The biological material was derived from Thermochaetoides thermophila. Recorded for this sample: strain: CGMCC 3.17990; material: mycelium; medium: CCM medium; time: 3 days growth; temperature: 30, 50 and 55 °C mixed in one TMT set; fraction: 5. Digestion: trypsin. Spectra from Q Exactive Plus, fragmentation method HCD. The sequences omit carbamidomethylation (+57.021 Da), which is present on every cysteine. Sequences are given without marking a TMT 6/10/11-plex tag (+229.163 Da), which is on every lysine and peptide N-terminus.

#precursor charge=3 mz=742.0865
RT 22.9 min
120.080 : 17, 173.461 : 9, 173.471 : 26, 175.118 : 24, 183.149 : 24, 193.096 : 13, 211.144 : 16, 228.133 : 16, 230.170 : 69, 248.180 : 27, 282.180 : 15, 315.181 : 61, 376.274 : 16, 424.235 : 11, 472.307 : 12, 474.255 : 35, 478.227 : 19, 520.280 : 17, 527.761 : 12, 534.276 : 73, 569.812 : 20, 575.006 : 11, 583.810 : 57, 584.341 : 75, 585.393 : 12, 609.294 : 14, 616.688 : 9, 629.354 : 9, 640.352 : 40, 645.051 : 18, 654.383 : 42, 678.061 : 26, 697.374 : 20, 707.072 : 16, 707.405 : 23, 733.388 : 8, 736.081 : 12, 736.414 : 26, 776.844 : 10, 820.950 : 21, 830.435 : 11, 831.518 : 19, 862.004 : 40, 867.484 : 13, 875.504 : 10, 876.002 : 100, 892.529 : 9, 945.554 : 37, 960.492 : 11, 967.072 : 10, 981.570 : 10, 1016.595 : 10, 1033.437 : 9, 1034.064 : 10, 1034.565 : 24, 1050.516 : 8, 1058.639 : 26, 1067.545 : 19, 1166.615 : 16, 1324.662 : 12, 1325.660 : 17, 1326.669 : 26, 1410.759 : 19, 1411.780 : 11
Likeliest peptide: unassigned